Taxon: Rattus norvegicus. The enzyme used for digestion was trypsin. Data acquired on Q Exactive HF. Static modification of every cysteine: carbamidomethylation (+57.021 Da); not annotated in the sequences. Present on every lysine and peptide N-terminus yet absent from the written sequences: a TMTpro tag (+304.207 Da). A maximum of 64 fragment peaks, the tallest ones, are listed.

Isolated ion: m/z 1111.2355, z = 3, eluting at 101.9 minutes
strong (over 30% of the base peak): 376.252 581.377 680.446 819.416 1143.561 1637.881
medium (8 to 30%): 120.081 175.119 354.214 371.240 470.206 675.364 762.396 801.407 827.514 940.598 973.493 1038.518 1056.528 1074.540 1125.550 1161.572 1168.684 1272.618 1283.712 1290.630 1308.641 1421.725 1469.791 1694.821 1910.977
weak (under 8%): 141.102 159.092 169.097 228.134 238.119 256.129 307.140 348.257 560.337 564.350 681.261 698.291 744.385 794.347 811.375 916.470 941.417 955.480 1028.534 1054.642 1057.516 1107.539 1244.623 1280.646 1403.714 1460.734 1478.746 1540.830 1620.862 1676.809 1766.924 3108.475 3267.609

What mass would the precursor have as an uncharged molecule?
The m/z less the proton mass (1.00728), all multiplied by 3, is 3330.685 Da.

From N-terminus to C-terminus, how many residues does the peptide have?
Its length is 29 residues.

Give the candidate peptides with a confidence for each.
APSDSGPGTSFLGSEPAWDNNLFVPLPVR
Conf.: 99%

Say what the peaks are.
imm F 120.081, internal PA-CO 141.102, imm W 159.092, internal PA 169.097, y(1) 175.119, internal NL 228.134, internal PGT-H2O 238.119, internal PGT 256.129, a(1) 348.257, y(3)-NH3 354.214, y(3) 371.240, b(1) 376.252, internal PAWD 470.206, b(3) 560.337, y(5)-NH3 564.350, y(5) 581.377, b(4) 675.364, y(6) 680.446, internal PAWDNN 698.291, b(5)-H2O 744.385, b(5) 762.396, b(6)-H2O 801.407, b(6) 819.416, y(7) 827.514, b(7) 916.470, y(8) 940.598, b(8)-H2O 955.480, b(8) 973.493, y(9) 1054.642, b(9)-H2O 1056.528, b(9) 1074.540, b(10)-H2O 1143.561, b(10) 1161.572, y(10) 1168.684, a(11) 1280.646, y(11) 1283.712, b(11)-H2O 1290.630, b(11) 1308.641, b(12)-H2O 1403.714, b(12) 1421.725, b(13)-H2O 1460.734, y(12) 1469.791, b(13) 1478.746, y(13) 1540.830, y(14)-NH3 1620.862, y(14) 1637.881, b(15)-H2O 1676.809, b(15) 1694.821, y(15) 1766.924, y(17) 1910.977